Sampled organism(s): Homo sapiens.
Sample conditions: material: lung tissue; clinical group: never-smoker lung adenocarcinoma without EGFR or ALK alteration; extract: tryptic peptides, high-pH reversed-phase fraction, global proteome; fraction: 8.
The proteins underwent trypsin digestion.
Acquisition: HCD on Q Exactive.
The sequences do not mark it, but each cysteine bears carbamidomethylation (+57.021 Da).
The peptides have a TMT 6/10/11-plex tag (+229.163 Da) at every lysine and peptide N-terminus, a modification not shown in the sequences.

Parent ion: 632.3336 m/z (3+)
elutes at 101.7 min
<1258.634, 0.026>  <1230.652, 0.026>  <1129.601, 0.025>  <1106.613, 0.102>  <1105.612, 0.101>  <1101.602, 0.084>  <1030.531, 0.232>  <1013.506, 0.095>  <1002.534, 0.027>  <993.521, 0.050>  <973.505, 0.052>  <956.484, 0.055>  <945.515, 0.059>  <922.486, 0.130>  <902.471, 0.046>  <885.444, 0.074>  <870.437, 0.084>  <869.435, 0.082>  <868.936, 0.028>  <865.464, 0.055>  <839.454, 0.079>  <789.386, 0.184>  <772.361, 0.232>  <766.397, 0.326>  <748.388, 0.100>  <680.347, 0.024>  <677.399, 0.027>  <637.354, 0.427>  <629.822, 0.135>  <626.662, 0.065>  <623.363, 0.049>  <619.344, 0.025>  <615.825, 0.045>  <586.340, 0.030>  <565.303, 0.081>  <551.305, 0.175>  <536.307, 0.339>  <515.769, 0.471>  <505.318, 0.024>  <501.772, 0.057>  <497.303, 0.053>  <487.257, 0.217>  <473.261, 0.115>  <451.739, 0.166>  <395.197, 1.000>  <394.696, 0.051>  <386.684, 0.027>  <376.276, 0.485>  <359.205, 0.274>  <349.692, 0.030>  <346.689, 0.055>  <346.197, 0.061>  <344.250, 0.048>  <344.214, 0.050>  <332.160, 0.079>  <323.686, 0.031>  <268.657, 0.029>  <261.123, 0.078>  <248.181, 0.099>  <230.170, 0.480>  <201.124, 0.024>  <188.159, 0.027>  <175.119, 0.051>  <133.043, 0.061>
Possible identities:
1) RQCDLAGVETCK 0.99
Formula: C72[13C]8H137N21[15N]2O25S2; Error: -0.9 ppm; Bonds covered: 8 of 11; Order not fixed by the main ion series: R1-D4
Peaks accounted for: 133.04 Imm-C(cam) | 230.17 intact tag | 268.66 y(2)++ | 376.28 y(1) | 386.68 b(4)-NH3++ | 395.20 b(4)++ | 451.74 b(5)++ | 487.26 b(6)++ | 497.30 b(2)-NH3 | 515.77 b(7)++ | 536.31 y(2) | 565.30 b(8)++ | 619.34 y(3)-H2O | 626.66 prec-NH3+++ | 629.82 b(9)++ | 637.35 y(3) | 680.35 b(10)++ | 748.39 y(4)-H2O | 766.40 y(4) | 772.36 b(4)-NH3 | 789.39 b(4) | 865.46 y(5) | 885.44 b(5)-NH3 | 902.47 b(5) | 922.49 y(6) | 945.52 a(6) | 956.48 b(6)-NH3 | 973.51 b(6) | 993.52 y(7) | 1002.53 a(7) | 1013.51 b(7)-NH3 | 1030.53 b(7) | 1101.60 a(8) | 1106.61 y(8) | 1129.60 b(8) | 1230.65 a(9) | 1258.63 b(9)